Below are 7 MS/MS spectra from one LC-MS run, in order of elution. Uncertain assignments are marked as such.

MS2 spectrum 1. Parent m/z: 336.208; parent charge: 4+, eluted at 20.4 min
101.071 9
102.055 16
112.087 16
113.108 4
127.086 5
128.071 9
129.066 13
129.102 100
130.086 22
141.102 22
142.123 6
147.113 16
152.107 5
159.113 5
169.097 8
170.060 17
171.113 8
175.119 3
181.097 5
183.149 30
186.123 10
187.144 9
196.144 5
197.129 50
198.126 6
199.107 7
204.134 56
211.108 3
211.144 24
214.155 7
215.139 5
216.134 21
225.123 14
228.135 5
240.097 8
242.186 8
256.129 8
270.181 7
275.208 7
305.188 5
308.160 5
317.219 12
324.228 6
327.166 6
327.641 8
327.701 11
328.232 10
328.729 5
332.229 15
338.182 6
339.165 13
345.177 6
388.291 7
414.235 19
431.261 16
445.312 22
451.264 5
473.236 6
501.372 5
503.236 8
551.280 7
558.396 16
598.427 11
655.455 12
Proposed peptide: SKEQLTPLIK(cam)K (moderate)
Assignments: imm Q (101.071), imm E (102.055), y1-H2O (129.102), y1-NH3 (130.086), y1 (147.113), b2-H2O (198.126), b2-NH3 (199.107), b2 (216.134), internal PLI (324.228), b3-H2O (327.166), y5²⁺ (328.232), y2 (332.229), b3 (345.177), y3 (445.312), b4 (473.236), y4 (558.396), y5 (655.455)

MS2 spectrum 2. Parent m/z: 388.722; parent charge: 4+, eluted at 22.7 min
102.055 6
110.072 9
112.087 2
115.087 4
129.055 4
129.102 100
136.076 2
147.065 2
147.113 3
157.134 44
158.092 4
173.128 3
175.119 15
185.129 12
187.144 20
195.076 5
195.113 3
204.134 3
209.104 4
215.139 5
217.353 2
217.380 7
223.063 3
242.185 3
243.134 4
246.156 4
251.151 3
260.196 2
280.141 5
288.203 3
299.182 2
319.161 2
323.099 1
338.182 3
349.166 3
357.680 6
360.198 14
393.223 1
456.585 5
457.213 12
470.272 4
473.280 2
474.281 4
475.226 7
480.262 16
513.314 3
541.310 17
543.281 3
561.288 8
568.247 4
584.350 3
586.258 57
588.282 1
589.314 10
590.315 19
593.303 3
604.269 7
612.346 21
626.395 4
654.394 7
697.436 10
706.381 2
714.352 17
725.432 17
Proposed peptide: LAARLEALKEN(-nh3)GGAR (moderate)
Assignments: imm E (102.055), imm R-NH3 (112.087), a2 (157.134), y1-NH3 (158.092), y1 (175.119), b2 (185.129), internal LE-CO (215.139), internal LK (242.185), internal LE (243.134), y2 (246.156), internal AAR (299.182), y7-NH3²⁺ (349.166), y7²⁺ (357.680), y4 (360.198), y13³⁺ (456.585), y5 (457.213), internal ARLE (470.272), y14³⁺ (480.262), y6-H2O (568.247), y6 (586.258), a6 (626.395), b6 (654.394), a7 (697.436), y7 (714.352), b7 (725.432)

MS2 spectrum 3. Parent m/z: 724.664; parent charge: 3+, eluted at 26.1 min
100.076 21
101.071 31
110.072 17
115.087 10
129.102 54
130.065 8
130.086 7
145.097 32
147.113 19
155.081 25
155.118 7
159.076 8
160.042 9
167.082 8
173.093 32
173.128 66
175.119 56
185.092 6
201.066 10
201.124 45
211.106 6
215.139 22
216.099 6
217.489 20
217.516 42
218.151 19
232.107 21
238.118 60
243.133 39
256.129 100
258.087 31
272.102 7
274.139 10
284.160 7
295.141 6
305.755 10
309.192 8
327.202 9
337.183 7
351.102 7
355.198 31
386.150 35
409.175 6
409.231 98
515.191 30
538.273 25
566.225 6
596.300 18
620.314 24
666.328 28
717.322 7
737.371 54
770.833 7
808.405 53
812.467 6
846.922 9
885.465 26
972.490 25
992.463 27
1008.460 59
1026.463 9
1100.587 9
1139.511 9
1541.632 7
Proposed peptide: ATTVTGTPC(cam)QEW(diox)AAQEPHR (high)
Explained intensity: 56%
Bonds covered: 10 of 18
Assignments: imm Q (101.071), imm H (110.072), a2 (145.097), b2-H2O (155.081), internal TG (159.076), b2 (173.093), internal TV-CO (173.128), y1 (175.119), internal TV (201.124), b3-H2O (256.129), b3 (274.139), b4-H2O (355.198), internal PC(cam)Q (386.150), y3 (409.231), internal PC(cam)QE (515.191), y4 (538.273), y5 (666.328), y6 (737.371), y12²⁺ (770.833), y7 (808.405), y8-H2O (1008.460), y8 (1026.463)

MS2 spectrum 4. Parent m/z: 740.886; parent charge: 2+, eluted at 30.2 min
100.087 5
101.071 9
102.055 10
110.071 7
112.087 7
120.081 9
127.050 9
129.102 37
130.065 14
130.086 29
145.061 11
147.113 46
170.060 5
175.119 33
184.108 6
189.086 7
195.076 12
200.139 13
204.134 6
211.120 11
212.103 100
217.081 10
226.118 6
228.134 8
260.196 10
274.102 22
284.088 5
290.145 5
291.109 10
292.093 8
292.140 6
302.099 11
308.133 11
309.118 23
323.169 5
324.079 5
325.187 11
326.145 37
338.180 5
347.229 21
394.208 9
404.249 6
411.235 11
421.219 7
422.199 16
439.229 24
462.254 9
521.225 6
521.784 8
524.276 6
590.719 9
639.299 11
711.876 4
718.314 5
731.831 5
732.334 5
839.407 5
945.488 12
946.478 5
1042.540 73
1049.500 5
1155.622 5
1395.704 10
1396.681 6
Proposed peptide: NPNLPPE(cam)TVDSLK (moderate)
Assignments: y1-H2O (129.102), y1-NH3 (130.086), y1 (147.113), a2 (184.108), b2-NH3 (195.076), internal NL-CO (200.139), b2 (212.103), internal NL (228.134), y2 (260.196), b3-H2O (308.133), b3-NH3 (309.118), internal PNL (325.187), b3 (326.145), y3 (347.229), a4 (411.235), b4-H2O (421.219), b4-NH3 (422.199), b4 (439.229), y4 (462.254), y8 (945.488), y9 (1042.540), y10 (1155.622)

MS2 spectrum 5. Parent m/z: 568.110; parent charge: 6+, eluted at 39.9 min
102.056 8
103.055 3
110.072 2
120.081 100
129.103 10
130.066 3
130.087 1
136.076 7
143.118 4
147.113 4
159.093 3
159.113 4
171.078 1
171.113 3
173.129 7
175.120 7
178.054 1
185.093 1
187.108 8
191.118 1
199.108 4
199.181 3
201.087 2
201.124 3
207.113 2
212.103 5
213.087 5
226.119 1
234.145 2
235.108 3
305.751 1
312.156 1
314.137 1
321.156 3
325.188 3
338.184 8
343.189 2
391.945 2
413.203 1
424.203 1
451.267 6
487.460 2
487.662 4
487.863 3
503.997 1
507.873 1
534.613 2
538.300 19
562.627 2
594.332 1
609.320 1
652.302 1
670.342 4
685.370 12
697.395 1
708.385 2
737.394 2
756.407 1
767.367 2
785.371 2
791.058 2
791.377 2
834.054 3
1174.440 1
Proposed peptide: TDTSHHDQDHPTFNKITPNLAEFAFSLYR as its M+1 isotope (high)
Explained intensity: 68%
Bonds covered: 8 of 28
Assignments: imm E (102.056), imm H (110.072), imm F (120.081), imm Y (136.076), internal PT-CO (171.113), internal SL-CO (173.129), y1 (175.120), internal PT (199.108), internal AE (201.087), internal SL (201.124), internal FS-CO (207.113), internal PN (212.103), internal FS (235.108), y2-NH3 (321.156), internal PNL (325.188), y2 (338.184), y5²⁺ (343.189), y3 (451.267), y4 (538.300), y5 (685.370), y6 (756.407), b20³⁺ (767.367), b22³⁺ (834.054)

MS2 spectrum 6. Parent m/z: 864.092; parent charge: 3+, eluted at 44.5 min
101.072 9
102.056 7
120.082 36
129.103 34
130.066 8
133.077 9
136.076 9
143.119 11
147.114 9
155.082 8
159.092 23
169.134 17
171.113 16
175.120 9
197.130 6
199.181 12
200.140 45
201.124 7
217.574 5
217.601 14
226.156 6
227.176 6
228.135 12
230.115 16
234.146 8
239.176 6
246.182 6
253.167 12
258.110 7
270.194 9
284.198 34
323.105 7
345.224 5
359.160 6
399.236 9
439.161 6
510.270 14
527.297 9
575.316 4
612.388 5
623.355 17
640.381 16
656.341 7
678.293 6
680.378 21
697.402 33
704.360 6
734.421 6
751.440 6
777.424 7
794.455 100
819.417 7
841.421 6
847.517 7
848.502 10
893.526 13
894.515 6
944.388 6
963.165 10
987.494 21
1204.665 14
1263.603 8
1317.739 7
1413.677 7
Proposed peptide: GLLIFDASSSWGPQMSASVH(cam)LDSK (very low) or GLLIFDASSSWGPQMSASVHLD(cam)SK (very low)
Assignments (first sequence): imm Q (101.072), imm F (120.082), y1-H2O (129.103), a2 (143.119), y1 (147.114), imm W (159.092), b2 (171.113), y2 (234.146), b3 (284.198), y5 (656.341), y13 (1413.677)

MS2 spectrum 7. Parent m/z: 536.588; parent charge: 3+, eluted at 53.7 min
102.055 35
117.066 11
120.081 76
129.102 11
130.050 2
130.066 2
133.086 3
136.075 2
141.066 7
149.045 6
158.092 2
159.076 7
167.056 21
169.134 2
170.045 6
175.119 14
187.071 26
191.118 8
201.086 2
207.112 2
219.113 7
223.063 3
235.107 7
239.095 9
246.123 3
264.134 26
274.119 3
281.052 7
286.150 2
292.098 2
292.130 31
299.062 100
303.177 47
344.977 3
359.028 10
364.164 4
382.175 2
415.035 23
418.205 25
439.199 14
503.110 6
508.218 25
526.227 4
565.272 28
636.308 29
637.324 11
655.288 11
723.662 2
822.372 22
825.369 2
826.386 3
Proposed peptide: (cam)-SFFSFLGEAFDGAR (moderate)
Assignments: imm E (102.055), a1 (117.066), imm F (120.081), y1-NH3 (158.092), internal GE-CO (159.076), y1 (175.119), internal GE (187.071), internal AF-CO (191.118), internal EA (201.086), internal FS-CO (207.112), internal AF (219.113), internal FS (235.107), a2 (264.134), b2-H2O (274.119), y3-NH3 (286.150), b2 (292.130), y3 (303.177), internal FFS-H2O (364.164), internal FFS (382.175), y4 (418.205), b3 (439.199), b4-H2O (508.218), b4 (526.227), y5 (565.272), y6 (636.308), b5-H2O (655.288), y8 (822.372)

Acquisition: The biological material was derived from Homo sapiens. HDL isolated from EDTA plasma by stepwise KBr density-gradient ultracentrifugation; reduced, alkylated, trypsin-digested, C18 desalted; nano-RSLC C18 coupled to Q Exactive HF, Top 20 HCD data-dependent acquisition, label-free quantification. Protein digestion was performed with trypsin.